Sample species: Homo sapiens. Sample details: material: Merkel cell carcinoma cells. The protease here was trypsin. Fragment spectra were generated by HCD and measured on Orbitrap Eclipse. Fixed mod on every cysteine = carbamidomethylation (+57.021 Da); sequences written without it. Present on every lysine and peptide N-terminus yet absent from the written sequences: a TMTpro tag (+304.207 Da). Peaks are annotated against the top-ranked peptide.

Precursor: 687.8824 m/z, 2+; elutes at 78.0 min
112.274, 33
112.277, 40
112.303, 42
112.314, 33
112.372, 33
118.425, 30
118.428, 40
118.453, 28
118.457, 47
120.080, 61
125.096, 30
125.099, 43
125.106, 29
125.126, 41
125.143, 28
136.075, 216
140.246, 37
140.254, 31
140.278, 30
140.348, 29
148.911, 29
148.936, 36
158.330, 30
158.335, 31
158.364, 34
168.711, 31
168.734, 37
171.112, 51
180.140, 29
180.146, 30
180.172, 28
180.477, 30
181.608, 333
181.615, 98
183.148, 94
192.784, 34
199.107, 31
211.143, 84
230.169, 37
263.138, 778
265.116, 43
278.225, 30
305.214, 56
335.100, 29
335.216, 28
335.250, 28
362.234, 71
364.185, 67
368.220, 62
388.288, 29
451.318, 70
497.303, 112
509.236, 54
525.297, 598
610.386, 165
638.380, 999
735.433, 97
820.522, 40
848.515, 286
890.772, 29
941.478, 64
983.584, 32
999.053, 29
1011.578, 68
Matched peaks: 263.14 y2; 364.19 y3; 362.23 b1; 525.30 b2; 638.38 b3; 735.43 b4; 848.52 b5; 1011.58 b6; 509.24 y4-H2O; 497.30 a2; 610.39 a3; 820.52 a5; 983.58 a6; 171.11 TP-CO internal; 183.15 IP-CO internal; 199.11 TP internal; 211.14 IP internal; 265.12 YT internal; 120.08 imm F; 136.08 imm Y; 305.21 tag ion
Peptide: GYIPIYTPF
Reliability: 99%
Mods: only the fixed ones
Molecular formula: C63[13C]7H100N10[15N]2O16
Monoisotopic mass: 1373.7556 Da
Error: -3.9 ppm
Explained intensity: 68%
Protein: Serine--tRNA ligase, cytoplasmic (SARS1, P49591)
Protein's organism: Homo sapiens
Termini: one end was not made by the enzyme
Order not shown by the fragments: P8-F9